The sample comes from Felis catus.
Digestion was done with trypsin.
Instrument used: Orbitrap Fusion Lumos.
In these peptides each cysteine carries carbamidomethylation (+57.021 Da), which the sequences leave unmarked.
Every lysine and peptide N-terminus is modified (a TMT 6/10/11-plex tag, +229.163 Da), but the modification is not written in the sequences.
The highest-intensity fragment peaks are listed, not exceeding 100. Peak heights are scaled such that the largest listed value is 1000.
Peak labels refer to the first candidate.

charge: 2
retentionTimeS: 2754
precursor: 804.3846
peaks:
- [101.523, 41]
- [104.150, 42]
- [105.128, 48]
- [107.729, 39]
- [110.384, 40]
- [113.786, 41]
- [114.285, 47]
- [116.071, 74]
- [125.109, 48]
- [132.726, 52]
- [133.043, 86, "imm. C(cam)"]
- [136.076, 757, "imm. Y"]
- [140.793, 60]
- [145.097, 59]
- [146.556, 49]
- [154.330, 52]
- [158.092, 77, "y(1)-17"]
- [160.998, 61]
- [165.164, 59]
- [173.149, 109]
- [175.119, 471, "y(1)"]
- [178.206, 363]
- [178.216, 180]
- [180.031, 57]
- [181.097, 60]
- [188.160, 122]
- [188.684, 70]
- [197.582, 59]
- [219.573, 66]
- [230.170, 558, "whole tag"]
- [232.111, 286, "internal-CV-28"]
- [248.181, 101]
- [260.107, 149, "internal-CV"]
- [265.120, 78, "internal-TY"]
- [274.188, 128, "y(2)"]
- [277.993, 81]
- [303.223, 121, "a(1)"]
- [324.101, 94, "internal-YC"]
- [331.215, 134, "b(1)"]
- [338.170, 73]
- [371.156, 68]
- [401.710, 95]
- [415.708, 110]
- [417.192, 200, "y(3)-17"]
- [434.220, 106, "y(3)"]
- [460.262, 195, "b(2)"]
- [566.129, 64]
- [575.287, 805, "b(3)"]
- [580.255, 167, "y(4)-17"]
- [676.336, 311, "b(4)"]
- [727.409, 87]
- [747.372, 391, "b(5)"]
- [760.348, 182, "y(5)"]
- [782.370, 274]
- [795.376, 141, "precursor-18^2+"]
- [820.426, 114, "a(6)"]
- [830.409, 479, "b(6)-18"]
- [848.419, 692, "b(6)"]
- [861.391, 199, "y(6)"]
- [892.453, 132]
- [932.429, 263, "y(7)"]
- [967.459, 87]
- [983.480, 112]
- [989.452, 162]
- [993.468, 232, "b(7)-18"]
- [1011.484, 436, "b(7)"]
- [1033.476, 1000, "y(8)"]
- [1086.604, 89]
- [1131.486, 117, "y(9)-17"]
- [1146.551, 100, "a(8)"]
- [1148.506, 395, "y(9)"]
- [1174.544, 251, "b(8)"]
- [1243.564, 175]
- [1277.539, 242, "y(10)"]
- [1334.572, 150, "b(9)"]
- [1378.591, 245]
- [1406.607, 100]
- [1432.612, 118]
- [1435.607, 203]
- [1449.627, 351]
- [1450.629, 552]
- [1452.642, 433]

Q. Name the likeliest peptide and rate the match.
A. TEDTATYYCVR (secure)

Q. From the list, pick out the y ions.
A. y1, y2, y3, y5, y6, y7, y8, y9 and y10.